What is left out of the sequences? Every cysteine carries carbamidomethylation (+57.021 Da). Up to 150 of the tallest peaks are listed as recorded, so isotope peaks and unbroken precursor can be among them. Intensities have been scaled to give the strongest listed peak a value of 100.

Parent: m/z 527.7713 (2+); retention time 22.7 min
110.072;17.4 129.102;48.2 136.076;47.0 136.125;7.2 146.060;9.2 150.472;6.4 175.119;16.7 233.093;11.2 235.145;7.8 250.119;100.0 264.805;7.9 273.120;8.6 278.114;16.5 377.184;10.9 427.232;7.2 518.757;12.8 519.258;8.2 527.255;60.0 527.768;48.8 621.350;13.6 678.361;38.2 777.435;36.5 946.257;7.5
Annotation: 129.102 y1-H2O, 136.076 imm(Y), 250.119 a2, 273.120 int. GTN, 278.114 b2, 377.184 b3, 518.757 parent-H2O^2+, 519.258 parent-H2O^2+ isotope, 621.350 y5, 678.361 y6, 777.435 y7
Potential peptides:
  NYVGTNMKK: fairly confident
Mods: none
Error: +0.3 ppm
Cleavages seen: 3 of 8
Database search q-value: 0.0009
Protein's organism: Homo sapiens
Measured neutral mass: 1053.528 Da
Order not fixed by the main ion series: N1-Y2, T5-K9

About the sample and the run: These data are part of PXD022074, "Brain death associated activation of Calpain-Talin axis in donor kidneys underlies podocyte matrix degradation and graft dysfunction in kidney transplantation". The biological source of the sample is Homo sapiens. Conditions of this sample: run type: fraction series; material: kidney cortex biopsy, pooled; fraction: gel slice 05. Digestion protease: trypsin. Mass spectrometer used: Q Exactive HF.